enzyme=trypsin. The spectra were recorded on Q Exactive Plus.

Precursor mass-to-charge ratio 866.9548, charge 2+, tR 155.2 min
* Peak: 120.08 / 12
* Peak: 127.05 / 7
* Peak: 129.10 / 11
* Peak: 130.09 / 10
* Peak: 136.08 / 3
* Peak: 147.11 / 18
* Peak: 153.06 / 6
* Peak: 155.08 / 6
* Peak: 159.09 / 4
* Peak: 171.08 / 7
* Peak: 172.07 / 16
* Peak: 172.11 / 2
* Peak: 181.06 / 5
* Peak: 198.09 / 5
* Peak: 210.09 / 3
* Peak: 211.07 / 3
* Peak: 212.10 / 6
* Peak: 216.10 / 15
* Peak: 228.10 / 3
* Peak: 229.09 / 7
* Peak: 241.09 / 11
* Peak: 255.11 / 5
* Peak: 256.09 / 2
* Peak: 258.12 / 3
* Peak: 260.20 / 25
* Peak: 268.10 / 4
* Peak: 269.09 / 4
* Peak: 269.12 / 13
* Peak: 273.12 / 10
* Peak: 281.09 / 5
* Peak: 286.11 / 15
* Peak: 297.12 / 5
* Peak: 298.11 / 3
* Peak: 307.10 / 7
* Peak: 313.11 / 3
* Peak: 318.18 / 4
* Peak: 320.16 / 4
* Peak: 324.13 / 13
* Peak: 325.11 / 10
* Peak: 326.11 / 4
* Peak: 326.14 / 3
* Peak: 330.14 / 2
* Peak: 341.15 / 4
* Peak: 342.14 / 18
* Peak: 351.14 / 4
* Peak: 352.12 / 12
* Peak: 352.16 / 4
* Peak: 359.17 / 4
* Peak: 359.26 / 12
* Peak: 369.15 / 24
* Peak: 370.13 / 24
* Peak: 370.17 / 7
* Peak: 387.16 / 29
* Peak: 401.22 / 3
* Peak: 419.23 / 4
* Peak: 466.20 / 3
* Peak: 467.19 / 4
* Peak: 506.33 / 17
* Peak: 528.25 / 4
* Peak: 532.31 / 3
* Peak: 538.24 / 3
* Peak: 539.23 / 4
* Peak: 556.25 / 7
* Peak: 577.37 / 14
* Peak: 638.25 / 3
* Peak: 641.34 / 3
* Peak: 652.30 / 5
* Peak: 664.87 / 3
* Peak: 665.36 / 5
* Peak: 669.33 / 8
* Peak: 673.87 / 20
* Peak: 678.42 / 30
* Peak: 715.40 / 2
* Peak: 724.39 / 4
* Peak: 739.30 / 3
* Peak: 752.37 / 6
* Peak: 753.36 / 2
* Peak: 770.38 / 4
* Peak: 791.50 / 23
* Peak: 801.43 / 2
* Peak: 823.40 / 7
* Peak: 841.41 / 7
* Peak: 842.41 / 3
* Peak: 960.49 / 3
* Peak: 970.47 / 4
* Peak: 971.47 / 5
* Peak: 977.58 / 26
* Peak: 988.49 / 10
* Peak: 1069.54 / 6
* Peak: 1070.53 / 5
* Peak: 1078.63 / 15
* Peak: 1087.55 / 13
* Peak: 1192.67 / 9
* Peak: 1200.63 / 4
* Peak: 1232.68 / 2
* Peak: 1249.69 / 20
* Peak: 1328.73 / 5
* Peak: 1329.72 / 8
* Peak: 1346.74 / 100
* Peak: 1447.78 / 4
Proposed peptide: GGGNTPGNTWLTAFVLK - secure, 99%
Modified residues: none
Elemental formula: C79H121N21O23
Calculated monoisotopic mass: 1731.8944 Da
Error: +0.4 ppm
Observed mass: 1731.895 Da
Peptide ends: one end was not made by the enzyme
Order taken from the database: none
Explained peaks:
ion	m/z
imm. F	120.08
y1-H2O	129.10
y1-NH3	130.09
y1	147.11
internal PG	155.08
imm. W	159.09
b3	172.07
internal NT-H2O	198.09
internal NT	216.10
internal GGN	229.09
internal GNT-H2O	255.11
a4	258.12
y2	260.20
b4-NH3	269.09
internal PGN	269.12
internal GNT	273.12
b4	286.11
internal AFV	318.18
internal TAF	320.16
internal GGNT	330.14
a5	359.17
y3	359.26
b5-H2O	369.15
b5-NH3	370.13
internal GNTP	370.17
b5	387.16
internal TWL	401.22
internal TAFV	419.23
b6-H2O	466.20
b6-NH3	467.19
y4	506.33
internal PGNTW	556.25
y5	577.37
b8-NH3	638.25
y12-H2O 2+	664.87
y12-NH3 2+	665.36
internal PGNTWL	669.33
y12 2+	673.87
y6	678.42
y13 2+	724.39
b9-NH3	739.30
y7	791.50
y8	977.58
y9	1078.63
y10	1192.67
y11	1249.69
y12-H2O	1328.73
y12-NH3	1329.72
y12	1346.74
y13	1447.78